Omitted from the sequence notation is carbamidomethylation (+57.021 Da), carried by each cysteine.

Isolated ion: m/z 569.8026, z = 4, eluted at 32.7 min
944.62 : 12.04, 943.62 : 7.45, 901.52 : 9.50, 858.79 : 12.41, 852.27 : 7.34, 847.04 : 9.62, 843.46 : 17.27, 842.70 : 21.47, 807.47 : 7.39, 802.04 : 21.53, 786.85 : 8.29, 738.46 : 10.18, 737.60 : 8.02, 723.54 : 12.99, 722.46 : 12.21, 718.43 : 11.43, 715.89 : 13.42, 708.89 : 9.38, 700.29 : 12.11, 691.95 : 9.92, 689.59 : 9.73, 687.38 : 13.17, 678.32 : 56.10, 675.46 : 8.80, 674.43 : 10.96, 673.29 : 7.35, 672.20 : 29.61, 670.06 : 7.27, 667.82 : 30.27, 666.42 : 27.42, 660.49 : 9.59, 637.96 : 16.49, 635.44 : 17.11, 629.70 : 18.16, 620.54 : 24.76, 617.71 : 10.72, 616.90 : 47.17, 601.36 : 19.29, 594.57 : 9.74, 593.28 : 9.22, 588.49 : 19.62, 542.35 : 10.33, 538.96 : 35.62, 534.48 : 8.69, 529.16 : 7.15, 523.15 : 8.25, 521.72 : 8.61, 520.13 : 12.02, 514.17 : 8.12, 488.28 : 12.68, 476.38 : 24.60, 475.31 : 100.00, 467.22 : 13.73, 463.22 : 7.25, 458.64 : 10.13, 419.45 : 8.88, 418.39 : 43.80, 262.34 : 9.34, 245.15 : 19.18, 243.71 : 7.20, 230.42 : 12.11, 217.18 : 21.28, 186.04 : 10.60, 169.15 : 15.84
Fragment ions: y(2) +SR (262.34); y(4) +GV (418.39); y(5) +G (475.31); y(11)++ (538.96); y(12)++ +V (588.49); y(13)++ +G (616.90); y(14)++ +T (667.82); y(21)+++ (678.32); b(2) +LM (245.15); b(6) (674.43); b(9) +PAT (943.62); b(17)++ (852.27); b(18)++ +V (901.52); a(2) (217.18); b(5)-NH3 or b(11)-H2O++ (542.35); y(4) iso1 (419.45); y(5) iso1 (476.38)
Plausible peptides:
#1 LMEGKDPATTGVTKATTVGGVSR [99%]
Formula: C95H166N28O34S
Calculated mass: 2275.1842 Da
Organism: Sus scrofa
Order taken from the database: L1-M2, E3-D6, P7-T9, T13-T17, G20-V21, S22-R23

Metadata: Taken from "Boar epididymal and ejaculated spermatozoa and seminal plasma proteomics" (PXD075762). Organism of origin: Sus scrofa domesticus. Sample conditions: strain: Pietrain; material: ejaculated spermatozoa; health: mature fertile; fraction: gel band 16; extract: SDS extraction, SDS-PAGE in-gel tryptic digest. Proteins were subjected to digestion with trypsin. Instrument used: LTQ Orbitrap Velos. Fragmentation used: CID. Fragment masses are of low resolution, good to about 0.5 m/z.